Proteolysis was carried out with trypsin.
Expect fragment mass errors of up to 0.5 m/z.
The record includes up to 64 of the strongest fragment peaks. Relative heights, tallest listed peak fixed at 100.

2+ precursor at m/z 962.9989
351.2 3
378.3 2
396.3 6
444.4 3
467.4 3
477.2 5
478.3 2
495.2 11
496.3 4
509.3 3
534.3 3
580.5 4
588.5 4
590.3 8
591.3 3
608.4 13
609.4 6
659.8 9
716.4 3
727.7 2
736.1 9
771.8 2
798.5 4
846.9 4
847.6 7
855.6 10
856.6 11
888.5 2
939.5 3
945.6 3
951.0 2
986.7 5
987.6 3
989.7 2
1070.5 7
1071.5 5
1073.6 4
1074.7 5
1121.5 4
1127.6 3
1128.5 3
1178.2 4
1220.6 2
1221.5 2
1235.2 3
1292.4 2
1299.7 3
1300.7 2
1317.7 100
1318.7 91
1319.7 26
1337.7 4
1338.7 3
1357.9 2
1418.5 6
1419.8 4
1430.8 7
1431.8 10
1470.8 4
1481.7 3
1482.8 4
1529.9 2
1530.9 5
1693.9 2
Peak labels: [(444.4, "y4"), (588.5, "y6"), (798.5, "y8"), (855.6, "y9"), (986.7, "y10"), (1073.6, "y11"), (1220.6, "y12"), (1317.7, "y13"), (659.8, "y13^2+"), (1430.8, "y14"), (1529.9, "y15"), (396.3, "b3"), (495.2, "b4"), (608.4, "b5"), (939.5, "b8"), (1070.5, "b9"), (1127.6, "b10"), (1337.7, "b12"), (1481.7, "b14"), (1299.7, "y13-H2O"), (378.3, "b3-H2O"), (477.2, "b4-H2O"), (590.3, "b5-H2O"), (467.4, "a4"), (580.5, "a5"), (478.3, "b4-H2O 13C"), (496.3, "b4 13C"), (591.3, "b5-H2O 13C"), (609.4, "b5 13C"), (987.6, "y10 13C"), (1071.5, "b9 13C"), (1128.5, "b10 13C"), (1221.5, "y12 13C"), (1318.7, "y13 13C"), (1338.7, "b12 13C")]
First choice: TMYVIPFSMGPLGSP(+15.99)LAK - firm, 99%
Chemical formula: C89H141N19O24S2; Calculated mass: 1923.9838 Da; Error: -0.3 ppm; Share of listed intensity explained: 71%; Backbone bonds with an ion: 10 of 17; Stretches of unproven order: T1-Y3, P11-L12, G13-S14, P15-K18